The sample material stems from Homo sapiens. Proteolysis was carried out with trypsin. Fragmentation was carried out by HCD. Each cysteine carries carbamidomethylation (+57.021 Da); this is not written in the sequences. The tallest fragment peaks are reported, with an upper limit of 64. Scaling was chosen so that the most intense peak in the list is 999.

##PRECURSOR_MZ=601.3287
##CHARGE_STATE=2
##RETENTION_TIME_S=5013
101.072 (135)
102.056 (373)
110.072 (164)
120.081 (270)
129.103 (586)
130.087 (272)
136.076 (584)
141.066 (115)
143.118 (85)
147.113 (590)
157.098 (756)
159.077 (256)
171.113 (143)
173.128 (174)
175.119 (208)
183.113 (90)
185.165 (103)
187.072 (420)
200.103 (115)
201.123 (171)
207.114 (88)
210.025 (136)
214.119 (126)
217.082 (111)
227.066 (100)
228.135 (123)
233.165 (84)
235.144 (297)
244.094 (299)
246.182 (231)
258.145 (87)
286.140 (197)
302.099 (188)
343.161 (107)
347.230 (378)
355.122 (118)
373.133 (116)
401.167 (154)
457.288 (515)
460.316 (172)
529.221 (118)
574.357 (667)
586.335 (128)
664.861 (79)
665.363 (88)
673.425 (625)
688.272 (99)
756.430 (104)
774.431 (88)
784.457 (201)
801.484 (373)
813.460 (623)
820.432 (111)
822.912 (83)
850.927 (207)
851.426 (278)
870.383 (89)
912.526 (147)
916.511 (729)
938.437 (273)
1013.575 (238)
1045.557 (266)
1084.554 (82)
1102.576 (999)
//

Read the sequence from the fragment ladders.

Charge 2+ and m/z 601.3287 put the neutral mass of the precursor at 1200.643 Da.

In the y series, reading runs from the C-terminus and begins at water plus a proton (19.018):
y1 147.113: +128.095 = K
y2 246.182: +99.069 = V
y3 347.230: +101.048 = T
y4 460.316: +113.086 = L/I
y5 574.357: +114.041 = N
y6 673.425: +99.068 = V
y7 801.484: +128.059 = Q
y8 916.511: +115.027 = D
y9 1045.557: +129.046 = E
y10 1102.576: +57.019 = G
How far from the last y ion to MH+? 99.07 = V

b ions: N-terminus first, starting mass one proton (1.007):
b? 157.098: +156.091 = a gap, perhaps R, or G + V
b? 286.140: +129.042 = E
b? 401.167: +115.027 = D
b? 529.221: +128.054 = Q

The matched peptide is VGEDQVNLTVK, calculated mass 1200.635 Da. Note that the steps do not separate L from I.

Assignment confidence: very high, 99%
Marked peaks:
Q immonium 101.072
E immonium 102.056
a2 129.103
y1-NH3 130.087
y1 147.113
b2 157.098
int(GE-CO) 159.077
int(TV-CO) 173.128
int(TV-H2O) 183.113
int(GE) 187.072
int(TV) 201.123
int(VN) 214.119
int(QV) 228.135
int(DQ) 244.094
y2 246.182
a3 258.145
b3 286.140
int(GED) 302.099
int(DQV) 343.161
y3 347.230
int(EDQ) 373.133
b4 401.167
y4 460.316
b5 529.221
y5 574.357
y6 673.425
y7-NH3 784.457
y7 801.484
y8 916.511
y9 1045.557
y10 1102.576